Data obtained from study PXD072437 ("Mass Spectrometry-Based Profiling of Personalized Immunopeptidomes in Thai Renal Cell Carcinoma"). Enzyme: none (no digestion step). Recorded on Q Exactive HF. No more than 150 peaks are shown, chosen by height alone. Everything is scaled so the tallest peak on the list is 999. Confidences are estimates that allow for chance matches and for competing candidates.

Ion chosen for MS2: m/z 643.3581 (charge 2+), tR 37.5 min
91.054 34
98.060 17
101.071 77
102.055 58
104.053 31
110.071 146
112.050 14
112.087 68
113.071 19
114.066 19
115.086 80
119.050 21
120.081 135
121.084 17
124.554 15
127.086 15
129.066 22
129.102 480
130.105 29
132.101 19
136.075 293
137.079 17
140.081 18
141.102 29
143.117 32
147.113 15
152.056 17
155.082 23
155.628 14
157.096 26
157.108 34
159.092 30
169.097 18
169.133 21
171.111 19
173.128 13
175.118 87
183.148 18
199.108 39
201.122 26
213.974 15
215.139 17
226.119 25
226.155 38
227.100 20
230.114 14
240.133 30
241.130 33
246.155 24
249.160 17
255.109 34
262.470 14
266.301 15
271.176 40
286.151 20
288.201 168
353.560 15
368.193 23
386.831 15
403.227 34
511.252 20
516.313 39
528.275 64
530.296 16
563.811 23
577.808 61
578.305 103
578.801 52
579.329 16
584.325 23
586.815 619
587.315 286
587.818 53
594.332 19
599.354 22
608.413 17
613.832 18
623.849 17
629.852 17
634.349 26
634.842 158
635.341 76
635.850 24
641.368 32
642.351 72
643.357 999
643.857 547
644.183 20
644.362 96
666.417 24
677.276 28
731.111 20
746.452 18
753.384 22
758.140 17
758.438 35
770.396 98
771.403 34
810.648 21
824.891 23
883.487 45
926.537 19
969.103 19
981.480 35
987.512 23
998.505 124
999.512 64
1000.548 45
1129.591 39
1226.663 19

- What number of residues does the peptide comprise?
  The peptide has 10 residues.

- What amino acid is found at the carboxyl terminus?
  L/I, leucine or isoleucine.

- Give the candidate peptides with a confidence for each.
  RELELELDRL (99%)

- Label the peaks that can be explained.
  y1 at 132.10, y2 at 288.20, y3 at 403.23, y4 at 516.31, y6 at 758.44, y8 at 1000.55, y9 at 1129.59, b2 at 286.15, b4 at 528.28, b5 at 641.37, b6 at 770.40, b7 at 883.49, b8 at 998.51, b9^2 at 577.81, y2-NH3 at 271.18, b4-NH3 at 511.25, b6-NH3 at 753.38, b8-NH3 at 981.48, precursor-H2O^2 at 634.35, precursor-NH3^2 at 634.84, precursor^2 at 643.36, Imm-E at 102.06, Imm-R-NH3 at 112.09, precursor-NH3^2 13C at 635.34, precursor^2 13C at 643.86, precursor^2 13C2 at 644.36, b6 13C at 771.40, b8 13C at 999.51

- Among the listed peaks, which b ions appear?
  b2, b4, b5, b6, b7, b8 and b9.

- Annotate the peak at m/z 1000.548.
  The annotation at m/z 1000.548 is y8, which stands for the last 8 residues (LELELDRL), charge 1+.